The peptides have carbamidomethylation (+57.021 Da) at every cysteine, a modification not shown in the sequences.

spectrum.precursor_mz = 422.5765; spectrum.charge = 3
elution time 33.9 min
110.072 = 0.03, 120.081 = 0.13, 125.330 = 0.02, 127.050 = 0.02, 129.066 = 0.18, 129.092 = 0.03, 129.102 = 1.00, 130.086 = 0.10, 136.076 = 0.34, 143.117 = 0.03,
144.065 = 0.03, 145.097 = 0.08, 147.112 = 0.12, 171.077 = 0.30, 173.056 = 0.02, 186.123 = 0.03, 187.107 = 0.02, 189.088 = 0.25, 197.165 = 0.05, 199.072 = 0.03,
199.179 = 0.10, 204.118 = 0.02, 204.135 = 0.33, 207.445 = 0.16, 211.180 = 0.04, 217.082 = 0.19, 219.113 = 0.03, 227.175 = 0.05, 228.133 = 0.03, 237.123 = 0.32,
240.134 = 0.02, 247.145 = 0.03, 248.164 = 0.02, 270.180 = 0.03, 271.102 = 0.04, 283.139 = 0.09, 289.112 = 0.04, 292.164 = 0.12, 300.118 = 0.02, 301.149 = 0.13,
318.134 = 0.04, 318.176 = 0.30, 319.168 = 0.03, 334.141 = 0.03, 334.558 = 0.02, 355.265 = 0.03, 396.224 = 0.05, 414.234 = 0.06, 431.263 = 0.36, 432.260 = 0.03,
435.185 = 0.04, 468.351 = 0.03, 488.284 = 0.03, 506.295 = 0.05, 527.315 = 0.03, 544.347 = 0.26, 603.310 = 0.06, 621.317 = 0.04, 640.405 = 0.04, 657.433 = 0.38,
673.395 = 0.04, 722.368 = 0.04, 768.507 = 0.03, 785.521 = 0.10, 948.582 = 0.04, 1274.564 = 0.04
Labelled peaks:
| m/z | ion |
|---|---|
| 147.112 | y1 +K |
| 204.135 | y2 +G |
| 318.176 | y3 +N |
| 431.263 | y4 +L |
| 544.347 | y5 +I |
| 657.433 | y6 +L |
| 785.521 | y7 +K |
| 948.582 | y8 +Y |
| 217.082 | b2 +TD |
| 318.134 | b3 +T |
| 722.368 | b6 +YKL |
| 129.102 | y1-H2O |
| 130.086 | y1-NH3 |
| 186.123 | y2-H2O |
| 187.107 | y2-NH3 |
| 301.149 | y3-NH3 |
| 414.234 | y4-NH3 |
| 527.315 | y5-NH3 |
| 640.405 | y6-NH3 |
| 768.507 | y7-NH3 |
| 199.072 | b2-H2O |
| 300.118 | b3-H2O |
| 189.088 | a2 |
| 199.179 | internal-LI-CO |
| 227.175 | internal-LI |
| 228.133 | internal-LN |
| 292.164 | internal-YK |
| 506.295 | internal-TYKL |
| 136.076 | imm(Y) |
Matches:
#1 TDTYKLILNGK (99%)
PTMs: none; Chemical formula: C57H96N14O18; Theoretical neutral mass: 1264.7027 Da; Precursor error: +3.9 ppm; Matched intensity: 67%; Bond coverage: 9 of 10; Protein: Immunoglobulin G-binding protein G (spg, P06654); Protein's organism: Streptococcus sp.; Order not shown by the fragments: T1-D2

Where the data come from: Species of origin: Saccharomyces cerevisiae. The sample: strain: S288C (BY4741); material: cells; extract: anti-MYC immunoprecipitate. Peptides were generated by digestion with trypsin. Measured on Q Exactive HF.